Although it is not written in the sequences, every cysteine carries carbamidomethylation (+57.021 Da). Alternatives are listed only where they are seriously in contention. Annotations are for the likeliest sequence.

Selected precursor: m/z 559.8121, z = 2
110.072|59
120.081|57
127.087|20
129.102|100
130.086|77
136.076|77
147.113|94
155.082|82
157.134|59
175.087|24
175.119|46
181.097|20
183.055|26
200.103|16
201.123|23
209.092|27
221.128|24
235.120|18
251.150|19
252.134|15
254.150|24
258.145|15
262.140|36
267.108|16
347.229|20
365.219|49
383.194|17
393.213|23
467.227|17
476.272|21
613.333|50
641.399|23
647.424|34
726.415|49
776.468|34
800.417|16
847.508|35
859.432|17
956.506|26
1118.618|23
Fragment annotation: 129.102 is y1-H2O; 147.113 is y1; 130.086 is y1-NH3; 110.072 is imm H; 613.333 is y5; 726.415 is y6; 365.219 is a4; 209.092 is b2; 1118.618 is prec; 393.213 is b4; 476.272 is y4; 181.097 is a2; 347.229 is y3; 859.432 is b8; 467.227 is LHES internal; 252.134 is a3
Peptide: [Gln->pyro-Glu]-QPAILHESLK
Certainty: 0.99
Other contenders: -
Formula: C51H83N13O15
Theoretical neutral mass: 1117.6132 Da
Mass error: -3.1 ppm
Intensity explained: 46%
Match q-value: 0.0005
Neutral mass: 1117.610 Da

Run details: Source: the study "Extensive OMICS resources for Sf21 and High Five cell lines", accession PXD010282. The study covers Spodoptera frugiperda and Trichoplusia ni. Experimental condition: strain: Sf21; material: cells; extract: tryptic peptides, high pH reversed-phase prefractionated; method: MaxQuant Andromeda peak list, HCD FTMS. enzyme=trypsin. Where isotope peaks gave a fragment's charge, it was converted to its singly charged m/z.